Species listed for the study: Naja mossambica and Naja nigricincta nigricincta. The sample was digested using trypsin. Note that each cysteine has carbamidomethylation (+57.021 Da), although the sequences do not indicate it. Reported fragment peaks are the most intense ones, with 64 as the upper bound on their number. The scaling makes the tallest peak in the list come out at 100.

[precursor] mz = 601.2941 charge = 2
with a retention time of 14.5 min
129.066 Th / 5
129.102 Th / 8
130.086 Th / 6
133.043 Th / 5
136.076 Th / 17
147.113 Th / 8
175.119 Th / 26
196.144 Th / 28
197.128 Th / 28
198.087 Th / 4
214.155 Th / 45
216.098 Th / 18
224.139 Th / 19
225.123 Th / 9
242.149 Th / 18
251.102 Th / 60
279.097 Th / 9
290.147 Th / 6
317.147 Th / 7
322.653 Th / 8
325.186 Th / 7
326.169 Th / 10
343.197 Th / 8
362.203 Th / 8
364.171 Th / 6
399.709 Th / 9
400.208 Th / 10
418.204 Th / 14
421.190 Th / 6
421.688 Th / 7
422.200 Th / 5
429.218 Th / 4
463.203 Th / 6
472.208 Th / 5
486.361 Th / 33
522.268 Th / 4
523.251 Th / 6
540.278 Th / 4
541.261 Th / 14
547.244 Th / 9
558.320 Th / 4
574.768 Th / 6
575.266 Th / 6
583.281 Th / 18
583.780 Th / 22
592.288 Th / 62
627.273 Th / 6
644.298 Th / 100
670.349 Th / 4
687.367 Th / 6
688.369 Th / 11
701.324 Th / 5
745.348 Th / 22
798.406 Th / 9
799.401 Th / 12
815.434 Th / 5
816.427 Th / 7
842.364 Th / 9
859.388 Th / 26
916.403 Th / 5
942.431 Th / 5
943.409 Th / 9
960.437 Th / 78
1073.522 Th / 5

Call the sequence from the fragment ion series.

Precursor m/z 601.2941, charge 2+, neutral mass 1200.574 Da.

y series from the C-terminal end, starting value H2O + H+ (19.018):
y1 175.119: +156.101 = R
y2 290.147: +115.028 = D
y3 418.204: +128.057 = Q
y4 547.244: +129.040 = E
y5 644.298: +97.054 = P
y6 745.348: +101.050 = T
y7 859.388: +114.040 = N
y8 960.437: +101.049 = T
y9 1073.522: +113.085 = L/I
MH+ minus the last y ion: 128.06 = Q

Reading from the N-terminal end, the b series starts at a proton (1.007):
b2 242.149: +241.142 = a gap consistent with L/I + Q
b3 343.197: +101.048 = T

Matched peptide: QLTNTPEQDR. Calculated mass: 1200.573 Da. The mass differences alone cannot distinguish L from I.

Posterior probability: 0.99
Peak labels:
y1: 175.12
internal TN-H2O: 198.09
a2: 214.16
internal TN: 216.10
b2-H2O: 224.14
b2-NH3: 225.12
b2: 242.15
y2: 290.15
internal TNT: 317.15
y5(2+): 322.65
b3-H2O: 325.19
b3-NH3: 326.17
b3: 343.20
y6-H2O(2+): 364.17
y3: 418.20
y7-H2O(2+): 421.19
y7-NH3(2+): 421.69
y8-NH3(2+): 472.21
b5-H2O: 540.28
b5-NH3: 541.26
y4: 547.24
parent-H2O(2+): 592.29
y5-NH3: 627.27
y5: 644.30
y6: 745.35
y7-NH3: 842.36
y7: 859.39
y8-H2O: 942.43
y8-NH3: 943.41
y8: 960.44
y9: 1073.52